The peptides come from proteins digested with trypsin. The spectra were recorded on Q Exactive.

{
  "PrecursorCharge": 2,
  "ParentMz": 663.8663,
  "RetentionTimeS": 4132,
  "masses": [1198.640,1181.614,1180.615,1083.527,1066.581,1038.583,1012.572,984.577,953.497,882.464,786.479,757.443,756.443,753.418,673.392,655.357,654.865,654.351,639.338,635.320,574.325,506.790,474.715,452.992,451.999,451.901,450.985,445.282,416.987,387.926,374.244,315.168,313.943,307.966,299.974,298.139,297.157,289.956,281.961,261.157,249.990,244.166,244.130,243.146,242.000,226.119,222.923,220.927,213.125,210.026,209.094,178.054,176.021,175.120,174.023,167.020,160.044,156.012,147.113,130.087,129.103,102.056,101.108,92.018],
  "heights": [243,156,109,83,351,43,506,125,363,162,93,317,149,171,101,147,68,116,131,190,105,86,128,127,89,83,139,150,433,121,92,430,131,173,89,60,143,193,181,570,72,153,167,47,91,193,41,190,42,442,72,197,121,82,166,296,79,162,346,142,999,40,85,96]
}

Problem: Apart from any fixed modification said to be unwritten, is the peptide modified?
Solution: No modifications to list.

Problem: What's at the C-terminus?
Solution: Lysine (K).

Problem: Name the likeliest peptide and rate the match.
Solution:
1. KGEPELVEAINK [99%]

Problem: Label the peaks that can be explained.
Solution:
y1: 147.113
y2: 261.157
y3: 374.244
y4: 445.282
y5: 574.325
y6: 673.392
y7: 786.479
y9: 1012.572
y9++: 506.790
y11: 1198.640
b3: 315.168
b6: 654.351
b7: 753.418
b8: 882.464
b9: 953.497
b10: 1066.581
b11: 1180.615
y1-H2O: 129.103
y1-NH3: 130.087
y2-H2O: 243.146
y2-NH3: 244.130
y11-NH3: 1181.614
b3-H2O: 297.157
b3-NH3: 298.139
a1: 101.108
a10: 1038.583
prec-H2O++: 654.865
prec-NH3++: 655.357
int. PELVEA: 639.338
imm. E: 102.056

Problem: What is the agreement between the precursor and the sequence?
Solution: Taking 663.8668 as the calculated m/z, the error equals -0.8 ppm.